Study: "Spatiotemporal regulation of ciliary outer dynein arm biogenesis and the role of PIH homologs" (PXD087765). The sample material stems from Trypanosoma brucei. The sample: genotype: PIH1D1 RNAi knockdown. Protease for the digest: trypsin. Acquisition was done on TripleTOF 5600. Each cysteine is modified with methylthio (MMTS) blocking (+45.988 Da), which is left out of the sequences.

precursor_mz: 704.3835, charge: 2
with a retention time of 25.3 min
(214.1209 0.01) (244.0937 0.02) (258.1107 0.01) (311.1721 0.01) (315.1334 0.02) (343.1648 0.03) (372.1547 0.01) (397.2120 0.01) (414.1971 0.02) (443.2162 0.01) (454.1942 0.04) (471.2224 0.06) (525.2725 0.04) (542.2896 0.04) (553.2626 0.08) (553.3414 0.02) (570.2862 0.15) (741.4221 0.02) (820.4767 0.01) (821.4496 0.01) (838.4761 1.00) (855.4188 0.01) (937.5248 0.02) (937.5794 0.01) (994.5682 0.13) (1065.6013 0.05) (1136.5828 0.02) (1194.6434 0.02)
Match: VNEAGVPSTPALPR
Assignment confidence: firm
Precursor mass error: +0.5 ppm
Bond coverage: 8 of 13
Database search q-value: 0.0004
Protein match: PSP1 C-terminal domain-containing protein (Tb05.30F7.270, Q57VG4)
Residues whose order the peaks leave open: V1-N2, S8-T9, P10-L12, P13-R14
Fragment matches: [(214.12, "b2+"), (244.09, "internal NE"), (258.11, "internal EAG"), (315.13, "internal NEA"), (343.16, "b3+"), (372.15, "internal NEAG"), (414.20, "b4+"), (443.22, "a5+"), (454.19, "b5-NH3+"), (471.22, "b5+"), (542.29, "a6+"), (553.26, "b6-NH3+"), (553.34, "y5+"), (570.29, "b6+"), (741.42, "y7+"), (820.48, "y8-H2O+"), (821.45, "y8-NH3+"), (838.48, "y8+"), (855.42, "b9+"), (994.57, "y10+"), (1065.60, "y11+"), (1136.58, "b12+"), (1194.64, "y12+")]